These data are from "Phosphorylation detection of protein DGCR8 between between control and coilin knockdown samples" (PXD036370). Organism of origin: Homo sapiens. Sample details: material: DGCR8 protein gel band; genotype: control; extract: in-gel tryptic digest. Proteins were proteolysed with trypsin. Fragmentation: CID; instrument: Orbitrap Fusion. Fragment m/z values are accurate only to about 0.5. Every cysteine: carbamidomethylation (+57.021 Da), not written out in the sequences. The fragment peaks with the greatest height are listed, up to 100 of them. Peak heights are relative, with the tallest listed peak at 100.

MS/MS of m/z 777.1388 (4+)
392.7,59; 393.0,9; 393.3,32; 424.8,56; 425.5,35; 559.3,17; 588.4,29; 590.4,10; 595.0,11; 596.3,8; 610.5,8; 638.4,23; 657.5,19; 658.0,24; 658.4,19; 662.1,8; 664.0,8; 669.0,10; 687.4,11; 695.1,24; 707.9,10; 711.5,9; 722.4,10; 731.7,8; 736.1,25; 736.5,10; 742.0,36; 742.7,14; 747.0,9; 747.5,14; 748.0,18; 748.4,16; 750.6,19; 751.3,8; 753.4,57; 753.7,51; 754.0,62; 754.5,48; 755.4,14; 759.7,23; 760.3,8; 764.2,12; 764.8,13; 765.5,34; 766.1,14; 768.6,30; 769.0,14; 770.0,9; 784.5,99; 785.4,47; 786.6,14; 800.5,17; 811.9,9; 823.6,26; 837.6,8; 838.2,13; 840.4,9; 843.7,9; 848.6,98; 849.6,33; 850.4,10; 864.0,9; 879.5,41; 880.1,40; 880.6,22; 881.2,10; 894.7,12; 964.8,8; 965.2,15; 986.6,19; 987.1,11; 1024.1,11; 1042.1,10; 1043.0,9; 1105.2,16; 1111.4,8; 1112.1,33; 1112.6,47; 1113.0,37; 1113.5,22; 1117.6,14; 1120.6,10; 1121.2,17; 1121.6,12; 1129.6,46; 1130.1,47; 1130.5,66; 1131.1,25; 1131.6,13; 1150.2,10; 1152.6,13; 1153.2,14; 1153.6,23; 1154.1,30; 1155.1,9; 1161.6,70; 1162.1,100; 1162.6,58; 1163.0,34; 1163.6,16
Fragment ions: none made
Proposed sequence: not identified
Observed mass: 3104.526 Da